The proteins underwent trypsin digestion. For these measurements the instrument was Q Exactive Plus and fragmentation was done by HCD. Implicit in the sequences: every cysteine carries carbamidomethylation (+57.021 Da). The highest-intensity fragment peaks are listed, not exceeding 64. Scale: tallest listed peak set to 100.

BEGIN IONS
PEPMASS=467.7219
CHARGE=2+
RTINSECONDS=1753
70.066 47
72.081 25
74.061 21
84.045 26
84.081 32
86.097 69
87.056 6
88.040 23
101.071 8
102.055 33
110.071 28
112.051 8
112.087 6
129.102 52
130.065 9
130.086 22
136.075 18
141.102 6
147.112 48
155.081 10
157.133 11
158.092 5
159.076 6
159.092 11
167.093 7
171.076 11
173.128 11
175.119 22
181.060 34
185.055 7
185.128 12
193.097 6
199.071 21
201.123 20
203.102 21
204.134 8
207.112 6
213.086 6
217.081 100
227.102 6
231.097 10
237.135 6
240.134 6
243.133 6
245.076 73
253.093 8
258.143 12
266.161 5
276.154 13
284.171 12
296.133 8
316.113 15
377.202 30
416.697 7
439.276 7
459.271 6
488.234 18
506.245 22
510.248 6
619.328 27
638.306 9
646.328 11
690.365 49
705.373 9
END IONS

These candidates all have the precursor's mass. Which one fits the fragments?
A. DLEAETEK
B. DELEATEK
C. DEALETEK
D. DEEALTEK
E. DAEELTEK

C. Matching b and y ions: 4 for A, 5 for B, 8 for C, 5 for D and 5 for E.

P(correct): 99%
Peaks accounted for:
immonium T: 74.061
immonium E-H2O: 84.045
immonium K-NH3: 84.081
immonium L/I: 86.097
a1+: 88.040
immonium E: 102.055
y1-H2O+: 129.102
y1-NH3+: 130.086
y1+: 147.112
internal-AL-CO: 157.133
internal-AL: 185.128
internal-ET-CO: 203.102
internal-ET-H2O: 213.086
a2+: 217.081
internal-ET: 231.097
internal-LE: 243.133
b2+: 245.076
y2-H2O+: 258.143
y2+: 276.154
b3+: 316.113
y3+: 377.202
y4-H2O+: 488.234
y4+: 506.245
y5+: 619.328
y6+: 690.365